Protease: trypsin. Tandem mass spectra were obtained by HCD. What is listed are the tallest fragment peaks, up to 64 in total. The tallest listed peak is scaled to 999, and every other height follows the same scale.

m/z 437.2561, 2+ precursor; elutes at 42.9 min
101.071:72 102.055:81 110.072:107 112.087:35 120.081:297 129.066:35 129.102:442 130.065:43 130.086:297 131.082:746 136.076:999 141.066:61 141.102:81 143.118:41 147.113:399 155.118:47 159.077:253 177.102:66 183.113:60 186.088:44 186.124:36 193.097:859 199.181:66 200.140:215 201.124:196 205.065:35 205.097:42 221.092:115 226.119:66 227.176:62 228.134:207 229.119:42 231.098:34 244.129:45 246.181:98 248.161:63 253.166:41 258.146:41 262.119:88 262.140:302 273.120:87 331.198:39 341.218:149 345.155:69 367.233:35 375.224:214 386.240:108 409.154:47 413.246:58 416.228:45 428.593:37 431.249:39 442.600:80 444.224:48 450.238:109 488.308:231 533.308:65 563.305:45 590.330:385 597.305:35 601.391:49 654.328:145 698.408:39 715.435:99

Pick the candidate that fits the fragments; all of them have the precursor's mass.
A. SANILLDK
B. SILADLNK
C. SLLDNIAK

A fits best.

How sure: confident, 99%
Ion assignments:
- y1-H2O, 129.102
- y1-NH3, 130.086
- a2, 131.082
- b2-H2O, 141.066
- y1, 147.113
- b2, 159.077
- y2-H2O, 244.129
- y2, 262.140
- b3, 273.120
- int NIL, 341.218
- y3, 375.224
- y4, 488.308
- y5, 601.391
- y6-NH3, 698.408
- y6, 715.435